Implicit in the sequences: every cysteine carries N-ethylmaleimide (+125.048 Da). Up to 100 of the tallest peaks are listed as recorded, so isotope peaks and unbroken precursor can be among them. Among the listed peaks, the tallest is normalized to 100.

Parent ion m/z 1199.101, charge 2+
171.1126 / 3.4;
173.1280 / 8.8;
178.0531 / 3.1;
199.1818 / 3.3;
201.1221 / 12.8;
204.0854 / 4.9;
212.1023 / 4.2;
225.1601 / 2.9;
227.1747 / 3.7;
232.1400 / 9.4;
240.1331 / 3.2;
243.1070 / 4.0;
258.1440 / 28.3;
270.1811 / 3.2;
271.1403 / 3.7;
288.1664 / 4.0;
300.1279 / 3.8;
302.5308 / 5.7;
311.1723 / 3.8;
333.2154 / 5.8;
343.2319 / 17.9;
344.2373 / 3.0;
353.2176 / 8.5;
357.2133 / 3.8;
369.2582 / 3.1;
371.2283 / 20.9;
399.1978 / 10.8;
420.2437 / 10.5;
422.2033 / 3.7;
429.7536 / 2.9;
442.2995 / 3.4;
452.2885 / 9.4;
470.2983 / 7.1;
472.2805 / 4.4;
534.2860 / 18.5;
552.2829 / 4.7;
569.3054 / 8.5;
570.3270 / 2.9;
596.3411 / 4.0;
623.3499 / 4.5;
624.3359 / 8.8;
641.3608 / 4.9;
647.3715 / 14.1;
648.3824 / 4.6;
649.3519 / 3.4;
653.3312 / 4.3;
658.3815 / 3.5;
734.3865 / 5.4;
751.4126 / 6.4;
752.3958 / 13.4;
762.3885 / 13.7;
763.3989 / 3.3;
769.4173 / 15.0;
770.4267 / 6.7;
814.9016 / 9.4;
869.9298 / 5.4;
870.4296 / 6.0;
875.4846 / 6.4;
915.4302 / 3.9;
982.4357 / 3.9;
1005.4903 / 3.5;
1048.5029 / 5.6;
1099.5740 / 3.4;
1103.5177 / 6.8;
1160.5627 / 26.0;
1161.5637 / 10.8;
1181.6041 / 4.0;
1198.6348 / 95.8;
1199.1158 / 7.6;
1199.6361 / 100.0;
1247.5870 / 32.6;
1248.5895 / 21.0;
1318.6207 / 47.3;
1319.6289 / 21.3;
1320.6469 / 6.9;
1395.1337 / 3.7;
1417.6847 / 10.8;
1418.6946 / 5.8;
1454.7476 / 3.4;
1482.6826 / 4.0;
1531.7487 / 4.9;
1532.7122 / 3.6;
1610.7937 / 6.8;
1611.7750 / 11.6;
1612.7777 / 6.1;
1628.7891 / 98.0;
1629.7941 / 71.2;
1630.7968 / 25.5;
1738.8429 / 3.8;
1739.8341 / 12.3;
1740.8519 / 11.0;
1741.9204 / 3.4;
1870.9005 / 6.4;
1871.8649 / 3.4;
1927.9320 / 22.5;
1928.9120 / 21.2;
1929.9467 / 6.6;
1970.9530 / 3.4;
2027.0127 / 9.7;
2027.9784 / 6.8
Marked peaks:
ion	m/z
int. GI	171.1126
a2	173.1280
b2	201.1221
int. PN	212.1023
b3-H2O	240.1331
int. NQ	243.1070
b3	258.1440
int. VGI	270.1811
int. VGN	271.1403
int. GNQ	300.1279
int. PNV	311.1723
y3	333.2154
a4	343.2319
a4 iso1	344.2373
b4-H2O	353.2176
b4	371.2283
int. VGNQ	399.1978
y4	420.2437
a5	442.2995
b5-H2O	452.2885
b5	470.2983
y5	534.2860
b7-H2O	623.3499
b7-NH3	624.3359
b7	641.3608
y6	647.3715
b8-H2O	751.4126
b8-NH3	752.3958
y7	762.3885
y7 iso1	763.3989
b8	769.4173
b8 iso1	770.4267
y15^2+	814.9016
y16-H2O^2+	869.9298
y16-H2O^2+ iso1	870.4296
y8	875.4846
y19-NH3^2+	1005.4903
y9	1103.5177
y10	1160.5627
y10 iso1	1161.5637
y11	1247.5870
y11 iso1	1248.5895
y12	1318.6207
y12 iso1	1319.6289
y13	1417.6847
y13 iso1	1418.6946
y14	1531.7487
y15-H2O	1610.7937
y15-NH3	1611.7750
y15-NH3 iso1	1612.7777
y15	1628.7891
y15 iso1	1629.7941
y15 iso2	1630.7968
y16-H2O	1738.8429
y16-NH3	1739.8341
y16-NH3 iso1	1740.8519
y17	1870.9005
y18	1927.9320
y19	2027.0127
First choice: TVGIVGNQPNVASGCLDINSSVK (confidence 90%)
Formula: C101H169N29O36S
Calculated monoisotopic mass: 2396.2006 Da
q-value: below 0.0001
Protein match: Propionyl-CoA carboxylase beta chain, mitochondrial (Pccb, P07633)
Location: 353-375
Species: Rattus norvegicus
Neutral mass: 2396.187 Da

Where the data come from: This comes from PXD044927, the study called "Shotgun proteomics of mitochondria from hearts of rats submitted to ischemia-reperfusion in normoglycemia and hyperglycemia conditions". The sample was prepared from Rattus norvegicus. The sample: material: cardiac mitochondria; treatment: ex vivo ischemia-reperfusion; medium: hyperglycemic Krebs-Henseleit buffer. Protease: trypsin. Recorded on Q Exactive HF.